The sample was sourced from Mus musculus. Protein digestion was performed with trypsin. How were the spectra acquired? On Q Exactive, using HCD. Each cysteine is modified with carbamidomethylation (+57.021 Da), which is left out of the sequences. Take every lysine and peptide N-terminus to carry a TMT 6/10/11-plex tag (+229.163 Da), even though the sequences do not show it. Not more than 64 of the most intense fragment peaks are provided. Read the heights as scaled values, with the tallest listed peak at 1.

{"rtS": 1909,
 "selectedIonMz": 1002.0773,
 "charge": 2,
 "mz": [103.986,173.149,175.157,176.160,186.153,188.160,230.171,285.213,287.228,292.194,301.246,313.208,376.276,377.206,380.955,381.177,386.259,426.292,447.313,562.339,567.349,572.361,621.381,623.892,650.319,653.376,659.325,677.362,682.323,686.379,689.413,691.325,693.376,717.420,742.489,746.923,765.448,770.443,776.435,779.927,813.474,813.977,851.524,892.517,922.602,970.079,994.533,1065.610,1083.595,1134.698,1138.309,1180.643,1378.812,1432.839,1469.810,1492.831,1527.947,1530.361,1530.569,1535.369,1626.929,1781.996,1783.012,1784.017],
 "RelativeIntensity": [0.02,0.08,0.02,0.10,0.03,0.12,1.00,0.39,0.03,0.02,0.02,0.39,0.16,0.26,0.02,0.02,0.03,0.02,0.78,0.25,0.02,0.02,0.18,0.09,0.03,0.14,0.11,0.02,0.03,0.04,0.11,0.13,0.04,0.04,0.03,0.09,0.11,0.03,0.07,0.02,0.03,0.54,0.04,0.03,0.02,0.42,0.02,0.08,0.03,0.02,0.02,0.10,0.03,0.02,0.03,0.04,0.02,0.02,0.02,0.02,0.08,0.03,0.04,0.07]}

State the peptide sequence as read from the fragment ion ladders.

Precursor at m/z 1002.0773 and 2+, hence neutral mass 2002.140 Da.

Start at 19.018 (water plus a proton) and follow the y series from the C-terminus:
y1 376.276: +357.258 = K(+229.16)
y2 447.313: +71.037 = A
y3 562.339: +115.026 = D
y4 677.362: +115.023 = D
y5 776.435: +99.073 = V
y(n) 1432.839: +656.404 = an unassigned stretch
y(n) 1626.929: +194.090 = a gap that fits G + H, or P + P (order open)
MH+ - last y ion: 376.22 = M(+15.99) with the terminal +229.16

These singly charged ions give only part of the sequence: M[Oxidation][gap 194.090][gap 656.404]VDDAK.

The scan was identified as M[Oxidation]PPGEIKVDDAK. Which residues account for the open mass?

Gap 194.090 -> PP (194.106)
Gap 656.404 -> GEIK[TMT6plex] (656.406)
Total: 2002.138 Da calculated, 2002.140 Da from the precursor.

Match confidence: 99%
Ion assignments: 230.17 -> whole tag | 447.31 -> y2 | 813.98 -> y11++ | 970.08 -> precursor-CH4SO++ | 377.21 -> b1 | 562.34 -> y3 | 376.28 -> y1 | 765.45 -> y10++ | 623.89 -> y7++ | 1626.93 -> y11 | 776.44 -> y5 | 1492.83 -> b10-CH4SO | 693.38 -> b5-CH4SO | 381.18 -> internal PPGE | 677.36 -> y4 | 567.35 -> y6++ | 572.36 -> internal KVD | 1432.84 -> y9